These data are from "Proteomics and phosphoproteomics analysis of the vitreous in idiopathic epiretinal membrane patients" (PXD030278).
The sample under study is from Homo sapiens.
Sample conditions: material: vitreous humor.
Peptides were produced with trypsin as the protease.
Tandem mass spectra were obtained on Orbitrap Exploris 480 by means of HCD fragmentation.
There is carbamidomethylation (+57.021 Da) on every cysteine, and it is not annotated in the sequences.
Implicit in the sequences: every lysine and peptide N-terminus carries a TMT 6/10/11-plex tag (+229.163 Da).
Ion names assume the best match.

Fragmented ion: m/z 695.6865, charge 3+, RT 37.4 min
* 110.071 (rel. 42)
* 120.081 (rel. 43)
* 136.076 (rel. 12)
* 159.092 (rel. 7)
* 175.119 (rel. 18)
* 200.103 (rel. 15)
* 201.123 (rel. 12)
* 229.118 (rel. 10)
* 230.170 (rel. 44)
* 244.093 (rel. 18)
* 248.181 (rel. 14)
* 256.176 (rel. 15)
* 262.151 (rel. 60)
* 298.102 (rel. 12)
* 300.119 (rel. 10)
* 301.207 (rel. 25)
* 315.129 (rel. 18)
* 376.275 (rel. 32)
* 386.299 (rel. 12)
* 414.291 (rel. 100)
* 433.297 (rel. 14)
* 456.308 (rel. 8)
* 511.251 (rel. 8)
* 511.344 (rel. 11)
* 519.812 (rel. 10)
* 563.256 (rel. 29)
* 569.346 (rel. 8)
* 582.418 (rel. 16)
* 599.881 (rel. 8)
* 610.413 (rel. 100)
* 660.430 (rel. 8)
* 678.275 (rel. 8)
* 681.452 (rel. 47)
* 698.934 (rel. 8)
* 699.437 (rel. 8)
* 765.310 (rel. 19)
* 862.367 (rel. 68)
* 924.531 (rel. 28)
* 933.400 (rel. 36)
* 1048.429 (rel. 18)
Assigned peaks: 175.12: y1 +R; 262.15: y2 +S; 563.26: y4 +WD; 678.28: y5 +D; 765.31: y6 +S; 862.37: y7 +P; 933.40: y8 +A; 1048.43: y9 +N[+0.9840]; 301.21: b1 +A; 414.29: b2 +I; 511.34: b3 +P; 610.41: b4 +V; 681.45: b5 +A; 924.53: b7 +QD; 386.30: a2; 582.42: a4; 200.10: int AQ; 201.12: int DL-CO; 229.12: int DL; 244.09: int QD; 300.12: int PSD; 315.13: int AQD; 511.25: int PVAQD; 159.09: imm(W); 230.17: tag ion
Call: AIPVAQDLN[+0.9840]APSDWDSR - very strong, 99%
Mods: deamidation on N9
Molecular formula: C88[13C]4H142N23[15N]O31
Calculated monoisotopic mass: 2084.0377 Da
Explained intensity: 75%
Organism: Homo sapiens
Order taken from the database: Q6-D7, W14-D15